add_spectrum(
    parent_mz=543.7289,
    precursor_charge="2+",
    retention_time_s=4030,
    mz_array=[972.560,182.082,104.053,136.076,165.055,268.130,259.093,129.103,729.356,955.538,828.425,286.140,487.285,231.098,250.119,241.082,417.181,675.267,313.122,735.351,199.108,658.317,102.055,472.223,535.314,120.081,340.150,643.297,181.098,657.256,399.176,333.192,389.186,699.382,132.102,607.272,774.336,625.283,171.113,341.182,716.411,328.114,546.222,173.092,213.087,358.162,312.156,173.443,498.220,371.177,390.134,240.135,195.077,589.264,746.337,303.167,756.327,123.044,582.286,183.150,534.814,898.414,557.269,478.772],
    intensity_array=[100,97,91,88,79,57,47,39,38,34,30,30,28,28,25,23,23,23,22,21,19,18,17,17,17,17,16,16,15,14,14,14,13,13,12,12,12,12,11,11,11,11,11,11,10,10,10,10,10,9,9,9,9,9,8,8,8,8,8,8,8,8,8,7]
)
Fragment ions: 102.055 -> a1, 104.053 -> immonium M, 136.076 -> immonium Y, 182.082 -> y1, 231.098 -> a2, 241.082 -> b2-H2O, 259.093 -> b2, 268.130 -> internal PTS-H2O, 286.140 -> internal PTS, 313.122 -> y2, 340.150 -> b3-H2O, 358.162 -> b3, 417.181 -> internal PTSM, 625.283 -> b6-H2O, 643.297 -> b6, 746.337 -> a7, 756.327 -> b7-H2O, 774.336 -> b7
Candidate: EEVPTSMMY (0.99)
Modified residues: none
Molecular formula: C46H71N9O17S2
Theoretical neutral mass: 1085.4409 Da
Error: +2.1 ppm
Explained intensity: 42%
Cleavages seen: 5 of 8
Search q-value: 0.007
Precursor neutral mass: 1085.443 Da
Order not shown by the fragments: P4-S6

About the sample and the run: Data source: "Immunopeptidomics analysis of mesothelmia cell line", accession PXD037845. Organism: Homo sapiens. Measurement was carried out with no protease digestion. Instrument of acquisition: Orbitrap Fusion.